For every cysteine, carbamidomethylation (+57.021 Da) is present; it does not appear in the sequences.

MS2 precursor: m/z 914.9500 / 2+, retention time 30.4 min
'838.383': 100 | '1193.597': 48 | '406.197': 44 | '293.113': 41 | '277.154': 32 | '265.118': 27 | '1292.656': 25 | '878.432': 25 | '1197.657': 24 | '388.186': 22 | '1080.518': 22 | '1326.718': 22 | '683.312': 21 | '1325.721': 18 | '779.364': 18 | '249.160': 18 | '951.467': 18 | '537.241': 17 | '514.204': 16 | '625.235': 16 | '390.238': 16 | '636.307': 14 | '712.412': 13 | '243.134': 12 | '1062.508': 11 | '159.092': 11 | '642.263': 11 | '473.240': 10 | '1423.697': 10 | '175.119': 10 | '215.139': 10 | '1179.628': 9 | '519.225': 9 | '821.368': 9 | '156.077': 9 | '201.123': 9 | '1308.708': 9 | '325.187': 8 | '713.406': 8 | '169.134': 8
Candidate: EYLMVIEIPVQGWDH - 0.99
Error: -0.6 ppm
Source protein: Tumor necrosis factor alpha-induced protein 3 (TNFAIP3, P21580)
Residues: 305-319
Organism: Homo sapiens
Neutral mass: 1827.885 Da
Assignments:
- y1, 156.077
- imm(W), 159.092
- IE-CO internal, 215.139
- IE internal, 243.134
- YL-CO internal, 249.160
- a2, 265.118
- YL internal, 277.154
- b2, 293.113
- PVQ internal, 325.187
- b3-H2O, 388.186
- b3, 406.197
- MVIE internal, 473.240
- y4, 514.204
- b4-H2O, 519.225
- b4, 537.241
- y5-NH3, 625.235
- b5, 636.307
- y5, 642.263
- PVQGWD internal, 683.312
- y7, 838.383
- b7, 878.432
- y8, 951.467
- y9-H2O, 1062.508
- y9, 1080.518
- y10, 1193.597
- y11, 1292.656
- y12, 1423.697

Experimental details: The sample derives from Homo sapiens. Sample details: strain: HEK293T; material: virus-like particles; genotype: GAG-A20 (TNFAIP3) bait; treatment: TNF stimulation. Fragmentation was carried out by HCD.